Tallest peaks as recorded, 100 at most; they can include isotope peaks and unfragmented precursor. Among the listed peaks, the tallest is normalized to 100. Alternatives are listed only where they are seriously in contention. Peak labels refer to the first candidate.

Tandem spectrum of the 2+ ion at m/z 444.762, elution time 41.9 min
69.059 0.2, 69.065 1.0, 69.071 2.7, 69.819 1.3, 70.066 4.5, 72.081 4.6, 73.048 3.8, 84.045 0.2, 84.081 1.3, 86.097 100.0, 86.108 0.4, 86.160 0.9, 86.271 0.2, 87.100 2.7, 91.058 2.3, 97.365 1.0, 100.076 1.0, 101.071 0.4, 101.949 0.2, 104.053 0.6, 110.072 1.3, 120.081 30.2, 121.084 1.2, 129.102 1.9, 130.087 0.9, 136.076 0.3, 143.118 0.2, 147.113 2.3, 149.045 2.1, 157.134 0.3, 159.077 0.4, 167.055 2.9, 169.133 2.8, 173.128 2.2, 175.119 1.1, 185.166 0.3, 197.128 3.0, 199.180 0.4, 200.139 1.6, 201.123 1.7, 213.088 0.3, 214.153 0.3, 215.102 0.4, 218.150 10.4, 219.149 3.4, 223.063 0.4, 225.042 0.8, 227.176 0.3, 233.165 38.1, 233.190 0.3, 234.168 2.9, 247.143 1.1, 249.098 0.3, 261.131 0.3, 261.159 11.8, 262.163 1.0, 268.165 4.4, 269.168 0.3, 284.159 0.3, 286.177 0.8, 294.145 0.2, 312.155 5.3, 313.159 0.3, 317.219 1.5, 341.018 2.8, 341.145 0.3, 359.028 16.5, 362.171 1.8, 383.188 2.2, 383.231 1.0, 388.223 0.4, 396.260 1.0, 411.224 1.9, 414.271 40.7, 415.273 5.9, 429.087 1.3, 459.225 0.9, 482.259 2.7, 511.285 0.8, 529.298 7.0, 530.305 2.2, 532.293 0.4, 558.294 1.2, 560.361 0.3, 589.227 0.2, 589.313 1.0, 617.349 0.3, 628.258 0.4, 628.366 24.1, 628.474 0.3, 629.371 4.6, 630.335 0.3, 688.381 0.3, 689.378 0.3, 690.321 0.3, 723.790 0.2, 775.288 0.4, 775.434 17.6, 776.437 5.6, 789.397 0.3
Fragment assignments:
y(1)+ +K	147.113
y(2)+ +A	218.150
y(3)+ +V	317.219
y(4)+ +P	414.271
y(5)+ +D	529.298
y(6)+ +V	628.366
y(7)+ +F	775.434
y(7)++	388.223
b(2)+ +IF	261.159
y(1)-H2O+	129.102
y(1)-NH3+	130.087
y(2)-H2O+	200.139
y(2)-NH3+	201.123
y(4)-H2O+	396.260
y(5)-H2O+	511.285
a(2)+	233.165
int PV-CO	169.133
int PV	197.128
int DP	213.088
int VD	215.102
int FV-CO	219.149
int FV	247.143
int PVA	268.165
int VDP	312.155
int FVD	362.171
int VDPV	411.224
int FVDP	459.225
Imm-P	70.066
Imm-V	72.081
Imm-K-NH3	84.081
Imm-L/I	86.097
Imm-F	120.081
Imm-F isotope	121.084
a(2)+ isotope	234.168
b(2)+ isotope	262.163
int PVA isotope	269.168
int VDP isotope	313.159
y(4)+ isotope	415.273
y(5)+ isotope	530.305
y(6)+ isotope	629.371
y(7)+ isotope	776.437
ID: IFVDPVAK (prob. 99%)
Mods: none; Chemical formula: C43H69N9O11; Matched intensity: 84%; Protein: Murein endopeptidase, Metallo peptidase, MEROPS family M74 (Pden_2659, A1B5F2); Location: 185-192; Taxon: Paracoccus denitrificans; Precursor neutral mass: 887.509 Da; Stretches of unproven order: none

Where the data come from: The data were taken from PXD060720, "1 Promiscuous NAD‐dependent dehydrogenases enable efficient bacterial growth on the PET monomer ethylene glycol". Sample from Paracoccus denitrificans SD1. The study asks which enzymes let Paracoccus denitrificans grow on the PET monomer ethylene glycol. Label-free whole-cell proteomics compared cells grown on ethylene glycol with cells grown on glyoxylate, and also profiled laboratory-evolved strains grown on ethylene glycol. Experimental condition: material: cells. The proteins underwent trypsin digestion. Setup: Orbitrap Exploris 480, HCD.